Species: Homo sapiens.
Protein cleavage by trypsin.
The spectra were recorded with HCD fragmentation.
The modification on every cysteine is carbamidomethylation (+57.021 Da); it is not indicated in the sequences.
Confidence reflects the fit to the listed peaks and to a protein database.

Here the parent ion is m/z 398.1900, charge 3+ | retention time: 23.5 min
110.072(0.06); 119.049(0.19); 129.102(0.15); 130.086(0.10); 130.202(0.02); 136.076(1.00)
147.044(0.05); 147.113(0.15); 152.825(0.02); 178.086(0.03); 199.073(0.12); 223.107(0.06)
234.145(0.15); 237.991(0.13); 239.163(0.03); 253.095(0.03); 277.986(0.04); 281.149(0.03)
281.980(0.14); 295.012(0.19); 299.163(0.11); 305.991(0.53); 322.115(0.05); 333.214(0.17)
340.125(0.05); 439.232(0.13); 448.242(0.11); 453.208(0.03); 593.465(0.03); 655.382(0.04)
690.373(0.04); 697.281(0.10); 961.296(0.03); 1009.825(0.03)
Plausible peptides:
* YSDHLEN[Deamidated]VSK 90%
Molecular formula: C51H77N13O20 | Calculated mass: 1191.5408 Da | Intensity explained: 52% | Bonds covered: 5 of 9 | Source protein: Tripartite motif-containing protein 55 (TRIM55, Q9BYV6) | Species: Homo sapiens | Precursor neutral mass: 1191.548 Da
Peaks accounted for: 110.07: H immonium, 129.10: y1-H2O, 130.09: y1-NH3, 136.08: Y immonium, 147.11: y1, 223.11: a2, 234.15: y2, 253.10: internal-DH, 322.12: internal-SDH-H2O, 333.21: y3, 340.13: internal-SDH, 448.24: y4, 453.21: internal-SDHL, 690.37: y6